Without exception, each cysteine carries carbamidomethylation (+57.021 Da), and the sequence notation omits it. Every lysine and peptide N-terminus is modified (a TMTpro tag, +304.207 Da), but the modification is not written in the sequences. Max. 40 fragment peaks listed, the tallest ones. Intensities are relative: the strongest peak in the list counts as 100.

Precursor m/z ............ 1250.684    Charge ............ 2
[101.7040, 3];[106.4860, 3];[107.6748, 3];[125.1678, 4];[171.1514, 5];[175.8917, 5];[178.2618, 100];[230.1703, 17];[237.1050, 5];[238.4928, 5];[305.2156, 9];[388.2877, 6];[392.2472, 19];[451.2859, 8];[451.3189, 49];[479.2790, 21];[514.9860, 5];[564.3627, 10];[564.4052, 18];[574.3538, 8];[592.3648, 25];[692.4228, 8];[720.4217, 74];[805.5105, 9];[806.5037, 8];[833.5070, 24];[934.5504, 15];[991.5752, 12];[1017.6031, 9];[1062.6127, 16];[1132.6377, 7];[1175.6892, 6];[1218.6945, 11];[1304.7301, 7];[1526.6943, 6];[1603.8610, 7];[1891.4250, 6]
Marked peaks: 451.3189 is y1; 564.4052 is y2; 806.5037 is y4; 392.2472 is b1; 479.2790 is b2; 592.3648 is b3; 720.4217 is b4; 833.5070 is b5; 934.5504 is b6; 991.5752 is b7; 1062.6127 is b8; 1175.6892 is b9; 1304.7301 is b10; 1017.6031 is y6-CH4SO; 1603.8610 is y12-CH4SO; 574.3538 is b3-H2O; 451.2859 is a2; 564.3627 is a3; 692.4228 is a4; 805.5105 is a5; 305.2156 is intact tag
Candidate: SSIQITGALEDQM(+15.99)NQLK (near certain)
Modified residues: oxidation on M13
Elemental formula: C94[13C]14H184N24[15N]4O36S
Calculated monoisotopic mass: 2499.3500 Da
Backbone bonds with an ion: 13 of 16
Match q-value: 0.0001
Taxon: Mus musculus
Neutral mass: 2499.353 Da
Order not shown by the fragments: D11-M13, N14-Q15

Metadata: The analysed material came from Mus musculus. The sample: material: heart. Proteins were cut into peptides with trypsin. The measurements used Orbitrap Fusion Lumos as the mass spectrometer and HCD for fragmentation.